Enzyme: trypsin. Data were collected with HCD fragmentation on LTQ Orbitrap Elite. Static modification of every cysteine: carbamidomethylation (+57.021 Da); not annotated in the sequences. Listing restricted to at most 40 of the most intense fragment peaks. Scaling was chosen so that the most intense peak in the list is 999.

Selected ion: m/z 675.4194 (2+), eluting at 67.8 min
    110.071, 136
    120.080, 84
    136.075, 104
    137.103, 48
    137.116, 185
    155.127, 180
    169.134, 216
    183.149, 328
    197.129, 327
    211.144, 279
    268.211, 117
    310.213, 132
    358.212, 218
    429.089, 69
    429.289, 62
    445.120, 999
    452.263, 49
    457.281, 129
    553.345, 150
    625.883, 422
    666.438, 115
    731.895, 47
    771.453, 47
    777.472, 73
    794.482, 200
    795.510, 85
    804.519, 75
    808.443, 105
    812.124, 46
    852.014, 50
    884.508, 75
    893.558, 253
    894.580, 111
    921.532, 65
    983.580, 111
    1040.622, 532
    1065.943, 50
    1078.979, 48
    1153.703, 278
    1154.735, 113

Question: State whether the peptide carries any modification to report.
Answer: Yes. The peptide carries the following: a heavy SILAC label on K12.

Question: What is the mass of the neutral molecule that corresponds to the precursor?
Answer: 1348.824 Da; that is (m/z − 1.00728) times 2.

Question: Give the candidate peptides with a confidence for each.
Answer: VPLFVQIGEVIK[+8.0142]
Match probability: 99%

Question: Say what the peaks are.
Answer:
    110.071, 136 unknown
    120.080, 84 imm. F
    136.075, 104 unknown
    137.103, 48 unknown
    137.116, 185 y1-18
    155.127, 180 y1
    169.134, 216 a2
    183.149, 328 internal PL-28
    197.129, 327 b2
    211.144, 279 internal PL
    268.211, 117 y2
    310.213, 132 b3
    358.212, 218 internal PLF
    429.089, 69 unknown
    429.289, 62 a4
    445.120, 999 unknown
    452.263, 49 unknown
    457.281, 129 b4
    553.345, 150 y5
    625.883, 422 y11^2
    666.438, 115 unknown
    731.895, 47 unknown
    771.453, 47 unknown
    777.472, 73 unknown
    794.482, 200 y7
    795.510, 85 unknown
    804.519, 75 unknown
    808.443, 105 unknown
    812.124, 46 unknown
    852.014, 50 unknown
    884.508, 75 unknown
    893.558, 253 y8
    894.580, 111 unknown
    921.532, 65 unknown
    983.580, 111 unknown
    1040.622, 532 y9
    1065.943, 50 unknown
    1078.979, 48 unknown
    1153.703, 278 y10
    1154.735, 113 unknown

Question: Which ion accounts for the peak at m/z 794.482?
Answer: m/z 794.482 is y7: the last 7 residues (QIGEVIK), charge 1+.

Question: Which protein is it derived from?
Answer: Elongation factor P (efp, P0A6N6), residues 164 to 175.

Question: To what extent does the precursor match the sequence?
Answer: The deviation from the calculated m/z of 675.4178 is +2.4 ppm.